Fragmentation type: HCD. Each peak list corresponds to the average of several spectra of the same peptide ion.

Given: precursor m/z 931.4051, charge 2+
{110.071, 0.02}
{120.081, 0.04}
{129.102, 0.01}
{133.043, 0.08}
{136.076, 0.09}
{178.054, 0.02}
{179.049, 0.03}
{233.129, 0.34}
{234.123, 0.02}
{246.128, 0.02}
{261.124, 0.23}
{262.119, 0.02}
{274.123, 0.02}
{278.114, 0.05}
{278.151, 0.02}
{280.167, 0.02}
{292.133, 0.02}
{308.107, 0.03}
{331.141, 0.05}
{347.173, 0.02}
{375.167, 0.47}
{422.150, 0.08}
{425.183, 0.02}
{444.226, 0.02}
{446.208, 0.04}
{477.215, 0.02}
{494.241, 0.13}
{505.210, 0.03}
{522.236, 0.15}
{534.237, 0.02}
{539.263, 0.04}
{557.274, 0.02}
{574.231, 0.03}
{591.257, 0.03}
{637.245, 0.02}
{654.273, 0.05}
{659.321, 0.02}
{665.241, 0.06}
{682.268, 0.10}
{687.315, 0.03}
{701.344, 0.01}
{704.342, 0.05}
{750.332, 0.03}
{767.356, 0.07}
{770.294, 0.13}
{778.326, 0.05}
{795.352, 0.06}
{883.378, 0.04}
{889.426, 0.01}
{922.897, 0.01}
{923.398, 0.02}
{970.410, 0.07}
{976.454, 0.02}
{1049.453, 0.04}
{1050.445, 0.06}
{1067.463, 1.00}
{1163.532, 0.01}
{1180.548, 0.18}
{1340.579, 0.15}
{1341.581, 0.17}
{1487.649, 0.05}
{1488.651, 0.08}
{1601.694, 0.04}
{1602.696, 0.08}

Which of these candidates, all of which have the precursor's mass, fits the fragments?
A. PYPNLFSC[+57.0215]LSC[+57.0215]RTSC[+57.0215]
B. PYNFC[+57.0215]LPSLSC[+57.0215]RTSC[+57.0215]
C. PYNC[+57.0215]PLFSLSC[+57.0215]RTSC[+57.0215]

Answer: B
b and y ions matched: 5 for A, 15 for B and 8 for C.

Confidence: 99%
Matched peaks: y1 at 179.049, y6 at 770.294, y7 at 883.378, y8 at 970.410, y9 at 1067.463, y9 2+ at 534.237, y10 at 1180.548, y11 at 1340.579, y12 at 1487.649, y13 at 1601.694, b2 at 261.124, b3 at 375.167, b4 at 522.236, b5 at 682.268, b6 at 795.352, y9-H2O at 1049.453, y9-NH3 at 1050.445, b4-NH3 at 505.210, b5-NH3 at 665.241, b6-NH3 at 778.326, a2 at 233.129, a3 at 347.173, a4 at 494.241, a5 at 654.273, a6 at 767.356, precursor-NH3 2+ at 922.897, internal NF-CO at 234.123, internal C[+57.0215]L-CO at 246.128, internal NF at 262.119, internal C[+57.0215]L at 274.123, internal YN at 278.114, internal FC[+57.0215] at 308.107, internal NFC[+57.0215] at 422.150, internal YNF at 425.183, internal PSLSC[+57.0215]R at 701.344, immonium F at 120.081, immonium C(cam) at 133.043, immonium Y at 136.076, precursor-NH3 2+ iso1 at 923.398, y11 iso1 at 1341.581, y12 iso1 at 1488.651